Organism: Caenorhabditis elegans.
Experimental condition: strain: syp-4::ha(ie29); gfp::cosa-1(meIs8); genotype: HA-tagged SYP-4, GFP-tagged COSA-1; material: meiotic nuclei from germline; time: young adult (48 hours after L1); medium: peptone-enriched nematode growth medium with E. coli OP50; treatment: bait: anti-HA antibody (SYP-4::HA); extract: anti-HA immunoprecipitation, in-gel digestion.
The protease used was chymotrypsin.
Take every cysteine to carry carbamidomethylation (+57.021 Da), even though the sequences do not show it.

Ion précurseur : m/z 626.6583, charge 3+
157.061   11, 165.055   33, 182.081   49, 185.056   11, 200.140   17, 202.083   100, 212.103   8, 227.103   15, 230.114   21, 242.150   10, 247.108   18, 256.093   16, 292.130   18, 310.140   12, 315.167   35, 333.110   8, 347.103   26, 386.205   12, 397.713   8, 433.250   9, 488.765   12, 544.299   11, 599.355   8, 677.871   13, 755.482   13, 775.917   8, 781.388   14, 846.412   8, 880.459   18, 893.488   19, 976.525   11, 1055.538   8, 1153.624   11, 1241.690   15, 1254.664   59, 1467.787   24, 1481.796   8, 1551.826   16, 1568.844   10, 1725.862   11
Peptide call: SNIAKKIEKDGGPETQY - 99%
Calculated monoisotopic mass: 1876.9531 Da | Mass error: +0.0 ppm | Bonds covered: 8 of 16 | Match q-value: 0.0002 | From protein: Delta(9)-fatty-acid desaturase fat-6 (fat-6, G5EGN2) | Residues: 7-23 | Measured neutral mass: 1876.953 Da
Ions assigned:
mz,ion
182.081,y1
185.056,b2-NH3
200.140,internal AK
202.083,b2
212.103,internal GGP
227.103,internal PE
230.114,internal TQ
292.130,y2-H2O
310.140,y2
315.167,b3
386.205,b4
755.482,b7
775.917,b15-H2O 2+
1241.690,b12
1467.787,b14
1568.844,b15